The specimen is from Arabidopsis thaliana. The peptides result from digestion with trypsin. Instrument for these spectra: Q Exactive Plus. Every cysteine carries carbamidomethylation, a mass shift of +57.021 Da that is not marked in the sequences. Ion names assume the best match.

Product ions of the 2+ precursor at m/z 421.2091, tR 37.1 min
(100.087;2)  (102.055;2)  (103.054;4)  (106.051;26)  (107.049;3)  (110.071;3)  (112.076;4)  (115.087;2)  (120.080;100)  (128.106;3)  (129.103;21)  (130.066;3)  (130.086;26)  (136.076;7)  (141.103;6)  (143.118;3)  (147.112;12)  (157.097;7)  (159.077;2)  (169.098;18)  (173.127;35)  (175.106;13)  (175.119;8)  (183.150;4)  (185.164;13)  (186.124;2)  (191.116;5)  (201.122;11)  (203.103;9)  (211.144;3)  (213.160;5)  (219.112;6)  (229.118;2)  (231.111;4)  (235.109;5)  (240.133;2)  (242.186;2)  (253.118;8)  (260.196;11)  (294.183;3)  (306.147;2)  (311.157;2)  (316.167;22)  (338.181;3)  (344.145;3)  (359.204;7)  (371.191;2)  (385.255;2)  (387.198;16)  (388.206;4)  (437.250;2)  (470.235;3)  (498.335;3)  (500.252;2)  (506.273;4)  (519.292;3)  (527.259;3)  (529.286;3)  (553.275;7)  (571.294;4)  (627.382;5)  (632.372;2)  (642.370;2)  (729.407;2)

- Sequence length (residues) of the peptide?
  The peptide is 8 residues long.

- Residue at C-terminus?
  Serine, written S.

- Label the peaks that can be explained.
  y(1) 106.05
y(2) 253.12
b(2) 203.10
b(4) 371.19
y(2)-H2O 235.11
y(3)-H2O 306.15
b(5)-H2O 500.25
b(6)-H2O 571.29
a(2) 175.11
internal PAF 316.17
immonium F 120.08

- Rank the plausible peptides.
  TTPAFAFS
Match confidence: 99%
Other contenders: n/a

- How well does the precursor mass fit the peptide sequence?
  Taking 421.2082 as the calculated m/z, the error equals +2.2 ppm.

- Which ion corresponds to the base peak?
  mz=120.080; ion=immonium F; description=the immonium ion of phenylalanine

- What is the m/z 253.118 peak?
  Ion: y(2). m/z: 253.118. Corresponds to the last 2 residues (FS), charge 1+.

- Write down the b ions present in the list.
  b2 and b4.